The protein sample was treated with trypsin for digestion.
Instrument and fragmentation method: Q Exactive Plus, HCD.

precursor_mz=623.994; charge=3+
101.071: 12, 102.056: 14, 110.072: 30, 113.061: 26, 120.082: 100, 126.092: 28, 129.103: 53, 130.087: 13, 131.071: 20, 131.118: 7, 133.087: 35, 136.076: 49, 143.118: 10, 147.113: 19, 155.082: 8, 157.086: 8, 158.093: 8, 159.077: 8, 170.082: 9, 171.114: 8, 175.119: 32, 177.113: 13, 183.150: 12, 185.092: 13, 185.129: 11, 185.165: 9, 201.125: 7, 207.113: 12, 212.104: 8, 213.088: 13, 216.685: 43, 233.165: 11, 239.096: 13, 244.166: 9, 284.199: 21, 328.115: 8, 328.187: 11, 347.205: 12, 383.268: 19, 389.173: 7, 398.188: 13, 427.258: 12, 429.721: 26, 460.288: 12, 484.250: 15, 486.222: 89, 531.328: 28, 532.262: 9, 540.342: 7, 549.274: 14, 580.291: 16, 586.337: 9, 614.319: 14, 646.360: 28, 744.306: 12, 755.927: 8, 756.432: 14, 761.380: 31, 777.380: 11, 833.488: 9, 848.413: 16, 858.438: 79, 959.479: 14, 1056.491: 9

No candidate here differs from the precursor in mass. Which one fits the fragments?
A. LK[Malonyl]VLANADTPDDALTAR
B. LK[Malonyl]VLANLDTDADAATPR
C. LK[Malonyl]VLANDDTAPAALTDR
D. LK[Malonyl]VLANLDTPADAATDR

Candidate A, LK[Malonyl]VLANADTPDDALTAR.

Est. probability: 0.99
Labelled peaks: [(175.119, "y1 +R"), (347.205, "y3 +TA"), (460.288, "y4 +L"), (531.328, "y5 +A"), (646.360, "y6 +D"), (761.380, "y7 +D"), (858.438, "y8 +P"), (429.721, "y8++"), (959.479, "y9 +T"), (328.187, "b2 +LK[Malonyl]"), (427.258, "b3 +V"), (540.342, "b4 +L"), (848.413, "b16++"), (158.093, "y1-NH3"), (1056.491, "y10-H2O"), (284.199, "int. VLA"), (328.115, "int. PDD")]